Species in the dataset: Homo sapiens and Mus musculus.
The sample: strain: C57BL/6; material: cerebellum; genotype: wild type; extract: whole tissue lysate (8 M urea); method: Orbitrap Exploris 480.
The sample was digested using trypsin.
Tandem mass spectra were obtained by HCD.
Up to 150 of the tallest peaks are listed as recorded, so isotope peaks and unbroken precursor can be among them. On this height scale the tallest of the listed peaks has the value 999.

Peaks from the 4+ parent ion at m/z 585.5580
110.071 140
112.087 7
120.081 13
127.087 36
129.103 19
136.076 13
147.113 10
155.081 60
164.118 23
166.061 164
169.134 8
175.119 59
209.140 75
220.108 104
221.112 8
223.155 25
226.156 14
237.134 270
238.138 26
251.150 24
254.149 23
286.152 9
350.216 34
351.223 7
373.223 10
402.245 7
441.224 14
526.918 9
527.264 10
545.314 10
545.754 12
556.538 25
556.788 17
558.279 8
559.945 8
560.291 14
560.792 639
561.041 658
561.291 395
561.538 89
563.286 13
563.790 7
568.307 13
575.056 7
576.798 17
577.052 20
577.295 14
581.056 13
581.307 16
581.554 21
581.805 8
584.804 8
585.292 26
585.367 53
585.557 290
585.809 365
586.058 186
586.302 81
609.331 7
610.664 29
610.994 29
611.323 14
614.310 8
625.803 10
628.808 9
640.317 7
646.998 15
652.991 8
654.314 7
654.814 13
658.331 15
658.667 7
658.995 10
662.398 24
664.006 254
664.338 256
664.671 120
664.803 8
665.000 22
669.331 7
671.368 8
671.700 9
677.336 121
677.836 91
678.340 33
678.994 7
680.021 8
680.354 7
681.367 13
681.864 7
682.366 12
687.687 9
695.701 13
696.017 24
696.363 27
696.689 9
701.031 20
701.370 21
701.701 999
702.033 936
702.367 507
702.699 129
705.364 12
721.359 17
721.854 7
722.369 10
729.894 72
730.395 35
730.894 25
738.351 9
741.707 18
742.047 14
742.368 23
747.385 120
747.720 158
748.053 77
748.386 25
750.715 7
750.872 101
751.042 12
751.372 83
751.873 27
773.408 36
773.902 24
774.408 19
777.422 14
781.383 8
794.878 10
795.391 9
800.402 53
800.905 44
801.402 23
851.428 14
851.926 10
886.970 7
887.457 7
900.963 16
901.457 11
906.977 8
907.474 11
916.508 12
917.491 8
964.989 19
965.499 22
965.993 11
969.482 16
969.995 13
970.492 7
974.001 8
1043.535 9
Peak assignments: 175.12 is y(1) +R | 402.25 is y(3) +VQ | 662.40 is y(5) +FI | 777.42 is y(6) +D | 545.31 is y(9)^2 +GVR | 681.37 is y(12)^2 +GSQ | 729.89 is y(13)^2 +P | 773.41 is y(14)^2 +S | 610.66 is y(16)^3 +QR | 664.01 is y(17)^3 +C[Carbamidomethyl] | 701.70 is y(18)^3 +L | 747.39 is y(19)^3 +H | 560.79 is y(19)^4 | 237.13 is b(2) +VH | 350.22 is b(3) +L | 441.22 is b(7)^2 | 625.80 is b(11)^2 | 654.31 is b(12)^2 +G | 559.95 is b(15)^3 +VRD | 969.48 is b(17)^2 +FI | 286.15 is y(2)-NH3 | 906.98 is y(16)-NH3^2 | 1043.54 is y(18)-NH3^2 | 209.14 is a(2) | 581.06 is precursor-H2O^4 | 581.31 is precursor-NH3^4 | 585.56 is precursor^4 | 127.09 is int. PG-CO | 155.08 is int. PG | 223.16 is int. HL-CO | 251.15 is int. HL | 558.28 is int. LC[Carbamidomethyl]QR | 110.07 is Imm-H | 112.09 is Imm-R-NH3 | 120.08 is Imm-F | 238.14 is b(2) isotope | 561.04 is y(19)^4 isotope | 561.29 is y(19)^4 2nd isotope | 561.54 is y(19)^4 3rd isotope | 581.55 is precursor-NH3^4 isotope | 581.81 is precursor-NH3^4 2nd isotope | 585.81 is precursor^4 isotope | 586.06 is precursor^4 2nd isotope | 610.99 is y(16)^3 isotope | 611.32 is y(16)^3 2nd isotope | 664.34 is y(17)^3 isotope | 664.67 is y(17)^3 2nd isotope | 665.00 is y(17)^3 3rd isotope | 681.86 is y(12)^2 isotope | 702.03 is y(18)^3 isotope | 702.37 is y(18)^3 2nd isotope | 702.70 is y(18)^3 3rd isotope | 730.40 is y(13)^2 isotope | 730.89 is y(13)^2 2nd isotope | 747.72 is y(19)^3 isotope | 748.05 is y(19)^3 2nd isotope | 748.39 is y(19)^3 3rd isotope | 907.47 is y(16)-NH3^2 isotope
Peptide candidates:
  VHLC[Carbamidomethyl]QRSPGSQGVRDFIVQR, high
Formula: C99H163N35O29S
Theoretical neutral mass: 2338.2077 Da
Error: -2.0 ppm
Explained intensity: 79%
Backbone bonds with an ion: 13 of 19